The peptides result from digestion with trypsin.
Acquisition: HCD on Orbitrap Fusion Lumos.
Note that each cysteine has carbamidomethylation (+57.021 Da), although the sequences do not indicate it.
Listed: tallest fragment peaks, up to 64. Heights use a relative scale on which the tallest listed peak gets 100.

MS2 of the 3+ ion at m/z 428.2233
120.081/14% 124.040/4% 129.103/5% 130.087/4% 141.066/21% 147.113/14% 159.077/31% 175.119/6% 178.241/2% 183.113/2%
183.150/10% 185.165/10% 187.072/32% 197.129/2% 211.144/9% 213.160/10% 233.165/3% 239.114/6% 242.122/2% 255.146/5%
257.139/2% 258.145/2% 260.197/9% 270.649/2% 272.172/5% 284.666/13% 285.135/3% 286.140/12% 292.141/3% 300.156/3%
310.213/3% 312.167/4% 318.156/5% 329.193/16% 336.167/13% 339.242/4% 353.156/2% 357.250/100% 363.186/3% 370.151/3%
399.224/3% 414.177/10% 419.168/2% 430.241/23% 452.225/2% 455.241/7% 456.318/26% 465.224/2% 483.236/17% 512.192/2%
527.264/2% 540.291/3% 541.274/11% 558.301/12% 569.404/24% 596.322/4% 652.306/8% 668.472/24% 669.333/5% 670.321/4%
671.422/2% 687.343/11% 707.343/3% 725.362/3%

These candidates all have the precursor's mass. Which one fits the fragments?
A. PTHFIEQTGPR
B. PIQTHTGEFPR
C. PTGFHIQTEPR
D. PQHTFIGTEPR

PTHFIEQTGPR, listed as A.

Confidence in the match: confident, 99%
Peak assignments:
175.119	y1
272.172	y2
329.193	y3
430.241	y4
558.301	y5
687.343	y6
336.167	b3
483.236	b4
242.122	b4²⁺
596.322	b5
725.362	b6
363.186	b6²⁺
255.146	y2-NH3
312.167	y3-NH3
540.291	y5-H2O
541.274	y5-NH3
270.649	y5-H2O²⁺
669.333	y6-H2O
670.321	y6-NH3
318.156	b3-H2O
465.224	b4-H2O
455.241	a4
527.264	internal HFIE
120.081	immonium F